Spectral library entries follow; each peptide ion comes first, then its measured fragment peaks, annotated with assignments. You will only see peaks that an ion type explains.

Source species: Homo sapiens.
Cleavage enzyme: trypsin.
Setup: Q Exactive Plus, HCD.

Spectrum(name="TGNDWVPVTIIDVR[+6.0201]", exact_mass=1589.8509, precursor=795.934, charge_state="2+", ions=[
    (159.076, 3, "b2"),
    (159.092, 7, "immonium W"),
    (173.128, 2, "int. VT-CO"),
    (181.139, 5, "y1"),
    (187.144, 6, "int. TI-CO"),
    (197.128, 2, "int. VP"),
    (201.123, 2, "int. VT"),
    (215.139, 3, "int. TI"),
    (230.077, 3, "int. ND"),
    (273.119, 3, "b3"),
    (280.208, 26, "y2"),
    (287.098, 2, "int. GND"),
    (298.176, 3, "int. PVT"),
    (370.134, 3, "b4-H2O"),
    (371.124, 3, "b4-NH3"),
    (388.147, 14, "b4"),
    (411.261, 2, "y7(2+)"),
    (416.155, 2, "int. NDW"),
    (508.320, 2, "y4"),
    (546.230, 6, "a5"),
    (556.216, 2, "b5-H2O"),
    (557.202, 5, "b5-NH3"),
    (574.228, 7, "b5"),
    (621.396, 2, "y5"),
    (645.297, 3, "a6"),
    (655.287, 2, "b6-H2O"),
    (656.275, 5, "b6-NH3"),
    (673.291, 5, "b6"),
    (722.451, 3, "y6"),
    (901.546, 2, "y8-NH3"),
    (918.572, 100, "y8"),
    (1017.642, 14, "y9"),
    (1203.723, 5, "y10")
])
How sure: 99%

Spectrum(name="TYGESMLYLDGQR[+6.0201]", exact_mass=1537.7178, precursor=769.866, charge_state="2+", ions=[
    (181.140, 8, "y1"),
    (187.072, 4, "int. GE"),
    (193.097, 5, "int. YG-CO"),
    (219.080, 2, "int. SM"),
    (221.092, 4, "int. YG"),
    (237.124, 100, "a2"),
    (256.093, 2, "int. GES-H2O"),
    (265.119, 18, "b2"),
    (274.103, 6, "int. GES"),
    (304.130, 2, "b3-H2O"),
    (322.140, 11, "b3"),
    (332.165, 3, "int. SML"),
    (349.194, 2, "y3-NH3"),
    (350.135, 4, "int. YGE"),
    (366.220, 41, "y3"),
    (423.188, 2, "a4"),
    (451.183, 3, "b4"),
    (464.220, 2, "y4-NH3"),
    (481.246, 10, "y4"),
    (594.330, 15, "y5"),
    (757.395, 35, "y6"),
    (870.479, 27, "y7"),
    (1001.519, 14, "y8"),
    (1088.553, 31, "y9"),
    (1217.596, 7, "y10"),
    (1257.599, 3, "y11-NH3"),
    (1274.616, 47, "y11")
])
How sure: 99%